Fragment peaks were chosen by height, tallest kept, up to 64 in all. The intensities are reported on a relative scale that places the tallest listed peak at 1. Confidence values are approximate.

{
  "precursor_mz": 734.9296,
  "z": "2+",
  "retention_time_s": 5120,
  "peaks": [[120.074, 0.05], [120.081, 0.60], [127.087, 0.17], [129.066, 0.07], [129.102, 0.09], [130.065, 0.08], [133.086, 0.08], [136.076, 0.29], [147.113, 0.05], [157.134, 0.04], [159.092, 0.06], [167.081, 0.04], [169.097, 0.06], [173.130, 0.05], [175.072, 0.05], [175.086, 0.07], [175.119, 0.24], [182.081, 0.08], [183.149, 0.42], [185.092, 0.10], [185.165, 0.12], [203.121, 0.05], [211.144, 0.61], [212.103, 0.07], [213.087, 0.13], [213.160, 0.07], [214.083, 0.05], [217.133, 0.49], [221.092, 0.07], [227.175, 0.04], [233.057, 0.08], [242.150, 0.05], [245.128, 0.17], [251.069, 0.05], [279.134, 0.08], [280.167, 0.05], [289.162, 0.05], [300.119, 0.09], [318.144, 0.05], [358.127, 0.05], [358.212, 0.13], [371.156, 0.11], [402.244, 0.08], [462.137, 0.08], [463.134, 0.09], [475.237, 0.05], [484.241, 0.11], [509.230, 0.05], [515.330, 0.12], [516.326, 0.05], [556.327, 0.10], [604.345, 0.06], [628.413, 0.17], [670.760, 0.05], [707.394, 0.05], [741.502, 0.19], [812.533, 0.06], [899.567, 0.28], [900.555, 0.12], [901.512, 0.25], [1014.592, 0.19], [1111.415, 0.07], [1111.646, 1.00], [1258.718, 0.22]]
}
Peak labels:
- 120.081: Imm-F
- 175.119: y1
- 183.149: a2
- 185.092: internal PD-CO
- 211.144: b2
- 213.087: internal PD
- 217.133: internal PF-CO
- 227.175: internal II
- 245.128: internal PF
- 289.162: y2
- 300.119: internal PDS
- 358.212: b3
- 371.156: internal PDSA
- 402.244: y3
- 484.241: internal PDSAI
- 515.330: y4
- 556.327: y10^2
- 628.413: y5
- 741.502: y6
- 812.533: y7
- 899.567: y8
- 1014.592: y9
- 1111.646: y10
- 1258.718: y11
Sequence: LPFPDSAIILLNR
Match confidence: 99%
Could also be: -
Calculated monoisotopic mass: 1467.8449 Da
Matched intensity: 65%
Backbone bonds with an ion: 11 of 12
Protein: Carrier domain-containing protein (PTSG_11594, F2TWN1)
Residues: 844-856
Organism: Salpingoeca rosetta
Precursor neutral mass: 1467.845 Da

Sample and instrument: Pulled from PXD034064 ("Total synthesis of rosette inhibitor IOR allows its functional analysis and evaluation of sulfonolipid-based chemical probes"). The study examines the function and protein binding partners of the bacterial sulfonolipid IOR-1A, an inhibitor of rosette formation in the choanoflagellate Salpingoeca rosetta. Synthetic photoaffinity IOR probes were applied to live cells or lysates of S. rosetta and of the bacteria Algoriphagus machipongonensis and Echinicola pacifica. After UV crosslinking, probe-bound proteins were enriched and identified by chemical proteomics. Digest: trypsin.